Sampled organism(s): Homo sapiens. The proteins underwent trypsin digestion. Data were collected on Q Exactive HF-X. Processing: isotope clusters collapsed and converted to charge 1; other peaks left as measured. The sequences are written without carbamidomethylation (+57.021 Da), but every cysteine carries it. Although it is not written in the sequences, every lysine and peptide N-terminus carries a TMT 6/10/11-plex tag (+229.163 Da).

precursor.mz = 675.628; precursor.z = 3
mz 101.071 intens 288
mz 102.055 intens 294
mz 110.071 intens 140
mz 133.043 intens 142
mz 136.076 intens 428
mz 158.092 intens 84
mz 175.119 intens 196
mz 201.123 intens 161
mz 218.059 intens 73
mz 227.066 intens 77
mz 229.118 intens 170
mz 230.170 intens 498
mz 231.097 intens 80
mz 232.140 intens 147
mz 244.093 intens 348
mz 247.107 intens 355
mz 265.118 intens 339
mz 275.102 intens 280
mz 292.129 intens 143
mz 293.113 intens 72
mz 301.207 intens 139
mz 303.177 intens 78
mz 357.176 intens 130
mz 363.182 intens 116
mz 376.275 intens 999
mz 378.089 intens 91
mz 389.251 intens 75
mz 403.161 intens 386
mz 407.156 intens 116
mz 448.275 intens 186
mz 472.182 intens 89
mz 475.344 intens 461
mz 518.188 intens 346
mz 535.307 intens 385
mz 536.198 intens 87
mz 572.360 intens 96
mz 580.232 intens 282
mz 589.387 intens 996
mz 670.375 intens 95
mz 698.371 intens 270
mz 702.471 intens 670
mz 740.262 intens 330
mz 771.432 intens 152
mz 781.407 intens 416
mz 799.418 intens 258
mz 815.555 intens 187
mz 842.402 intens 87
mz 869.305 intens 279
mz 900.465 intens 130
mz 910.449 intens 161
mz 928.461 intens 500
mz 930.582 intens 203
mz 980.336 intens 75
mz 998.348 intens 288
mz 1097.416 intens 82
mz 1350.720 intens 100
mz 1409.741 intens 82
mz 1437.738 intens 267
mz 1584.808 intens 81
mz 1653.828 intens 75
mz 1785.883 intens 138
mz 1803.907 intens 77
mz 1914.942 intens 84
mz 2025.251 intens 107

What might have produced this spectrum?
AFSYTEVEECGCMGR
Posterior probability: 0.99

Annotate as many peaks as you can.
ion	m/z
b6	928.461
tag ion	230.170
Imm-Y	136.076
b5-H2O	781.407
b3	535.307
internal VEEC	518.188
y6	740.262
Imm-E	102.055
y8	998.348
y5	580.232
y7	869.305
b4	698.371
b5	799.418
y1	175.119
b2	448.275
b6-H2O	910.449
y2	232.140
Imm-C(cam)	133.043
b1	301.207
a6	900.465
y3	363.182
a4	670.375
internal CGC	378.089
y1-NH3	158.092
y9	1097.416
y8-H2O	980.336

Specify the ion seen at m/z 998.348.
The peak at m/z 998.348 comes from y8, that is, the last 8 residues (EECGCMGR), charge 1+.

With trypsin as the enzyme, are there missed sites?
No site was missed.

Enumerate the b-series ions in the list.
b1, b2, b3, b4, b5 and b6.